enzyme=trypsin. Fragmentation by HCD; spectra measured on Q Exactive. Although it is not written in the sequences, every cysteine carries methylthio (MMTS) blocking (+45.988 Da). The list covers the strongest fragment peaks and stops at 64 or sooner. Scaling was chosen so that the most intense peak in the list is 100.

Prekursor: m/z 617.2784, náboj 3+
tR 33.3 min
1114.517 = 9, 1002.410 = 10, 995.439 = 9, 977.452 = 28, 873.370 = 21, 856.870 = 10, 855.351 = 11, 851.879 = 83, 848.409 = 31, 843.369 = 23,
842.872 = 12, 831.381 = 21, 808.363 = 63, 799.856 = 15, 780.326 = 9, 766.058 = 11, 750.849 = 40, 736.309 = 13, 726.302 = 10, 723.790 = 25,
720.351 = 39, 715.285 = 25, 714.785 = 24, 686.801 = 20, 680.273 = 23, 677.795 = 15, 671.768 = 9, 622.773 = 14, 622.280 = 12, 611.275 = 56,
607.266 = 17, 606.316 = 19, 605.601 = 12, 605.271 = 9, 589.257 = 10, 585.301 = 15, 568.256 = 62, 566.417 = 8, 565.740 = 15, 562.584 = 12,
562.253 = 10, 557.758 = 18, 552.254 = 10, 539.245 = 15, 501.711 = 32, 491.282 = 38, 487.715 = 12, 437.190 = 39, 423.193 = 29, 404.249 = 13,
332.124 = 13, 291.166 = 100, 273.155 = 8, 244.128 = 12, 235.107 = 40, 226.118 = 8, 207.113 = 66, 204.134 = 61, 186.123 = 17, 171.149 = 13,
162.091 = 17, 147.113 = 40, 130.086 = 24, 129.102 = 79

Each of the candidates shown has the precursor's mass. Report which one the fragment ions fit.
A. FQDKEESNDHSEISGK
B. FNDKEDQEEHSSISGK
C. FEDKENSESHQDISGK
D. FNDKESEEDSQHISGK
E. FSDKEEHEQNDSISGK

Option E, FSDKEEHEQNDSISGK.

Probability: 99%
Annotation:
- y1-H2O, 129.102
- y1-NH3, 130.086
- y1, 147.113
- y2-H2O, 186.123
- y2, 204.134
- a2, 207.113
- b2, 235.107
- int(DK), 244.128
- y3-H2O, 273.155
- y3, 291.166
- b3-H2O, 332.124
- y4, 404.249
- b7++, 437.190
- y5, 491.282
- b8++, 501.711
- y14+++, 539.245
- y10++, 557.758
- b9++, 565.740
- y15+++, 568.256
- b5-H2O, 589.257
- b5, 607.266
- p-H2O+++, 611.275
- y11++, 622.280
- b11-NH3++, 671.768
- y12-H2O++, 677.795
- b11++, 680.273
- y12++, 686.801
- b12-H2O++, 714.785
- b12-NH3++, 715.285
- y7, 720.351
- b12++, 723.790
- b6, 736.309
- y13++, 750.849
- b13++, 780.326
- y14-NH3++, 799.856
- y14++, 808.363
- y8-NH3, 831.381
- y15-H2O++, 842.872
- y15-H2O++ 13C, 843.369
- y8, 848.409
- y15++, 851.879
- b7, 873.370
- y9, 977.452
- b8, 1002.410
- y10, 1114.517